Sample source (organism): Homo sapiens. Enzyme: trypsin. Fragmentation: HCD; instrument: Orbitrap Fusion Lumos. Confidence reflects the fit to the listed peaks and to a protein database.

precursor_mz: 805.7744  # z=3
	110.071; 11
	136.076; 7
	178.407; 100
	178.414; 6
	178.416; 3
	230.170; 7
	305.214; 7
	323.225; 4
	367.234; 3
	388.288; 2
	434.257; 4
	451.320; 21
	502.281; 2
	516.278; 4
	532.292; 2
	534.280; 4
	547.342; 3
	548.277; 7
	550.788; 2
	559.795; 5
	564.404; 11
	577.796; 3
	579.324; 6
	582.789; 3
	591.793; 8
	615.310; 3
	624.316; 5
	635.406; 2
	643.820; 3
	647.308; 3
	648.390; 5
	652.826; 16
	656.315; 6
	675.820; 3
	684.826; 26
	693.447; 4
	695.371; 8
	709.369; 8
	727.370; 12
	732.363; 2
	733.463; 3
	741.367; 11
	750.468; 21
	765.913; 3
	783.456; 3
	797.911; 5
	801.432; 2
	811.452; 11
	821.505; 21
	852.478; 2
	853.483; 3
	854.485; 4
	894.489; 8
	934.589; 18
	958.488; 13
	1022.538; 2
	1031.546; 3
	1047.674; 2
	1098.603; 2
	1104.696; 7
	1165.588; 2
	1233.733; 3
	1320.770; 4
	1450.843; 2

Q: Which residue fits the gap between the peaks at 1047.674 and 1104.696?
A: Spacing 57.022 -> glycine (G), residue mass 57.021.

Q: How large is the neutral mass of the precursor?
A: The m/z less the proton mass (1.00728), all multiplied by 3, is 2414.301 Da.

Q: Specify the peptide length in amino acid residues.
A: 16 residues in total.

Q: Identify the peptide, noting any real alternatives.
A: [TMTpro]-EITYM[Oxidation]HSEGILAGELK[TMTpro]
P(correct): 99%

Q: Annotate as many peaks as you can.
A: 684.826 b9^2; 451.320 y1; 821.505 y5; 750.468 y4; 934.589 y6; 958.488 b5; 564.404 y2; 110.071 Imm-H; 741.367 b10^2; 811.452 b4; 591.793 b7^2; 894.489 b5-64; 305.214 whole tag; 136.076 Imm-Y; 548.277 b6^2; 1104.696 y8; 656.315 b8^2; 797.911 b11^2; 648.390 b3; 1320.770 y10; 693.447 y3; 434.257 b1; 647.308 b8-18^2; 783.456 a4; 1031.546 b6-64; 675.820 b9-18^2; 1233.733 y9; 582.789 b7-18^2; 547.342 b2; 1047.674 y7; 732.363 b10-18^2